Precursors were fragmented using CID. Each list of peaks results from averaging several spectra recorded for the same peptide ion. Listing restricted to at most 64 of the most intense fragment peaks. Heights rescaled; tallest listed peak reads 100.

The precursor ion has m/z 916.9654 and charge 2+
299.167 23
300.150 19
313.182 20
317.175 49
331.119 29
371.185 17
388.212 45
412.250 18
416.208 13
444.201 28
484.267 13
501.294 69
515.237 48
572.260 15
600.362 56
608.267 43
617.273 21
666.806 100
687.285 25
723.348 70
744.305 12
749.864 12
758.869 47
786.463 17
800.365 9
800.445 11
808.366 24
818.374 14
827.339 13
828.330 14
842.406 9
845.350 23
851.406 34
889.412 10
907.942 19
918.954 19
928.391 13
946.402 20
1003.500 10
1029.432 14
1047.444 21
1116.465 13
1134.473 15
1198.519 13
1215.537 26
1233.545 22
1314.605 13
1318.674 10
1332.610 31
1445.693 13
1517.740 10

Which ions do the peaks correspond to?
317.175  y3 +QGL
388.212  y4 +A
501.294  y5 +L
600.362  y6 +V
786.463  y8 +SV
1318.674  y14
331.119  b3 +TND
444.201  b4 +L
515.237  b5 +A
572.260  b6 +G
687.285  b7 +D
744.305  b8 +G
845.350  b9 +T
946.402  b10 +T
1047.444  b11 +T
1134.473  b12 +S
1233.545  b13 +V
1332.610  b14 +V
1445.693  b15 +L
299.167  y3-18
300.150  y3-17
371.185  y4-17
484.267  y5-17
827.339  b9-18
828.330  b9-17
928.391  b10-18
1029.432  b11-18
1116.465  b12-18
1215.537  b13-18
1314.605  b14-18
416.208  a4
907.942  precursor-18^2+
313.182  int(LAQ)
412.250  int(VLAQ)

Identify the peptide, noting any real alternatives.
1. TNDLAGDGTTTSVVLAQGL: 99%

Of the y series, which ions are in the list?
y3, y4, y5, y6, y8 and y14.